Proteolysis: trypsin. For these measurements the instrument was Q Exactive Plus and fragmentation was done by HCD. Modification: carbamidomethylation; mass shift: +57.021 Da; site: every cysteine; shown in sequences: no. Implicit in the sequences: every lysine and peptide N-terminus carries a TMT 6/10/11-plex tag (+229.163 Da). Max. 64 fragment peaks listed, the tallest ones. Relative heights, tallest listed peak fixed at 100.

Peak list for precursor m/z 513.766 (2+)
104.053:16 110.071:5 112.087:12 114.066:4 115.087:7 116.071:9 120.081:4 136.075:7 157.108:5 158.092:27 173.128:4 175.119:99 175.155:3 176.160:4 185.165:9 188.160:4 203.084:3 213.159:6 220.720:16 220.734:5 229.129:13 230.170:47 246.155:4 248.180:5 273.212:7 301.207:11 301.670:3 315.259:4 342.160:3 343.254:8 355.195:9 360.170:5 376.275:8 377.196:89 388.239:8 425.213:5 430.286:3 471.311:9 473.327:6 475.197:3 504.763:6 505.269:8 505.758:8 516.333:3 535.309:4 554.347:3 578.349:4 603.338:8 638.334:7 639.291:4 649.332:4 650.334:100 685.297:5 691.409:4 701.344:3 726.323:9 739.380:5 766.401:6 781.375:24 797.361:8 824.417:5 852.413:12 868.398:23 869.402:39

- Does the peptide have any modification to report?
  No reportable modification.

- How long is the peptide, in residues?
  Number of residues: 7.

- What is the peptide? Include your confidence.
  ASFDMAR (confidence 99%)

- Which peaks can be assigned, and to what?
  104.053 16 imm. M
110.071 5 none
112.087 12 imm. R-NH3
114.066 4 none
115.087 7 none
116.071 9 none
120.081 4 imm. F
136.075 7 none
157.108 5 y1-H2O
158.092 27 y1-NH3
173.128 4 none
175.119 99 y1
175.155 3 none
176.160 4 none
185.165 9 none
188.160 4 none
203.084 3 int(MA)
213.159 6 none
220.720 16 none
220.734 5 none
229.129 13 y2-NH3
230.170 47 whole tag
246.155 4 y2
248.180 5 none
273.212 7 a1
301.207 11 b1
301.670 3 none
315.259 4 none
342.160 3 none
343.254 8 none
355.195 9 none
360.170 5 y3-NH3
376.275 8 none
377.196 89 y3
388.239 8 b2
425.213 5 none
430.286 3 none
471.311 9 none
473.327 6 none
475.197 3 y4-NH3
504.763 6 prec-H2O²⁺
505.269 8 prec-H2O²⁺ M+1
505.758 8 none
516.333 3 none
535.309 4 b3
554.347 3 none
578.349 4 none
603.338 8 none
638.334 7 none
639.291 4 y5
649.332 4 none
650.334 100 b4
685.297 5 none
691.409 4 none
701.344 3 none
726.323 9 y6
739.380 5 none
766.401 6 none
781.375 24 b5
797.361 8 none
824.417 5 a6
852.413 12 b6
868.398 23 none
869.402 39 none

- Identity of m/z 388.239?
  What appears at m/z 388.239 is b2, namely the first 2 residues (AS), charge 1+.

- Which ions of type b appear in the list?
  b1, b2, b3, b4, b5 and b6.

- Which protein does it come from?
  histidine kinase (DQK91_19305, A0A6P1ZCU0), residues 95 to 101.